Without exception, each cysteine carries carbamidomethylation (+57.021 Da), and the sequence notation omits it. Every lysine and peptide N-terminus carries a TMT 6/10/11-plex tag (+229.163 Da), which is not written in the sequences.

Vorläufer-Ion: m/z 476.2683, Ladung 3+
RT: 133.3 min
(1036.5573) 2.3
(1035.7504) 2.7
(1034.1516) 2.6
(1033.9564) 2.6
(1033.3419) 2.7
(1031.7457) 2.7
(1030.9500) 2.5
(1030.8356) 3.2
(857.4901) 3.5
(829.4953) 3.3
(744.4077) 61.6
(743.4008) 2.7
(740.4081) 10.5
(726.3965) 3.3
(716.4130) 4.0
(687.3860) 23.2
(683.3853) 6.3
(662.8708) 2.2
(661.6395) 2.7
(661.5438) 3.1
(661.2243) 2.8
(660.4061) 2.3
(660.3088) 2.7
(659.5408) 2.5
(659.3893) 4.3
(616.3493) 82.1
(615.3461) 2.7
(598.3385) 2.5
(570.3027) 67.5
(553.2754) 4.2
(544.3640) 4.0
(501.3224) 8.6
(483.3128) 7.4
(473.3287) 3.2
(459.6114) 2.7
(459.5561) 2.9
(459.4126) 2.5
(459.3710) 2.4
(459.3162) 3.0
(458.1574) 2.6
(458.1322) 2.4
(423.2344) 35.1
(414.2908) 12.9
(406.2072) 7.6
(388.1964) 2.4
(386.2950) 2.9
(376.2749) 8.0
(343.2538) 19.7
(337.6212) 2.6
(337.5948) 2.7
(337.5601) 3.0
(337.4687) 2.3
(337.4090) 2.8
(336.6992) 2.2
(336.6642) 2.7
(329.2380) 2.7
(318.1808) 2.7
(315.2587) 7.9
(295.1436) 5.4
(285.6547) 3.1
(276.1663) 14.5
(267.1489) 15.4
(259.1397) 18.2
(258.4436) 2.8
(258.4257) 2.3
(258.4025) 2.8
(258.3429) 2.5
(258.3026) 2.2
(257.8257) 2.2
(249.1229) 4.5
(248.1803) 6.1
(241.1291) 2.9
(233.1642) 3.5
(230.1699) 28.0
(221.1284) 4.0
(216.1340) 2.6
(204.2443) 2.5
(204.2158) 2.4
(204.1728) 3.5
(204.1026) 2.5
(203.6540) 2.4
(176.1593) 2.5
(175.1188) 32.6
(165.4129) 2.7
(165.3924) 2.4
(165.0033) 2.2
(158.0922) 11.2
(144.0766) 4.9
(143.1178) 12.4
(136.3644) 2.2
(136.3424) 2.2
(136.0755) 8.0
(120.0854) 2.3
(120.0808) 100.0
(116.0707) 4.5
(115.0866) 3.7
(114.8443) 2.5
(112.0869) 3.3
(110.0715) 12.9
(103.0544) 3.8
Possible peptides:
1) LASDAGIFFTR, confident
Modifications: only the fixed ones | Theoretical neutral mass: 1425.7819 Da | Explained intensity: 75% | Backbone bonds with an ion: 10 of 10 | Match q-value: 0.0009 | Protein: Endophilin-B2 (Sh3glb2, Q8R3V5) | Position in protein: 8-18 | Neutral mass: 1425.783 Da | Residues whose order the peaks leave open: none
Fragment matches: 120.0808 = immonium F; 616.3493 = b4; 570.3027 = y4; 744.4077 = b6; 423.2344 = y3; 175.1188 = y1; 230.1699 = tag ion; 687.3860 = b5; 343.2538 = b1; 259.1397 = y2-NH3; 267.1489 = int. FF-CO; 276.1663 = y2; 414.2908 = b2; 158.0922 = y1-NH3; 740.4081 = y6; 501.3224 = b3; 315.2587 = a1; 406.2072 = y3-NH3; 483.3128 = b3-H2O; 683.3853 = y5; 295.1436 = int. FF; 249.1229 = int. FT; 659.3893 = a5; 553.2754 = y4-NH3; 716.4130 = a6; 221.1284 = int. FT-CO; 857.4901 = b7; 112.0869 = immonium R-NH3; 726.3965 = b6-H2O; 829.4953 = a7; 473.3287 = a3; 285.6547 = y4^2+; 386.2950 = a2; 318.1808 = int. GIF; 598.3385 = b4-H2O

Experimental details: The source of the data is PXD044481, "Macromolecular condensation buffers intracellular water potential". The biological material was derived from Mus musculus. Experimental condition: material: primary lung fibroblasts; tmt channels: control, hypoosmotic, hyperosmotic, low temperature, high temperature (duplicates) mixed in one run. Protease for the digest: trypsin. Precursors were fragmented using HCD; instrument: Q Exactive.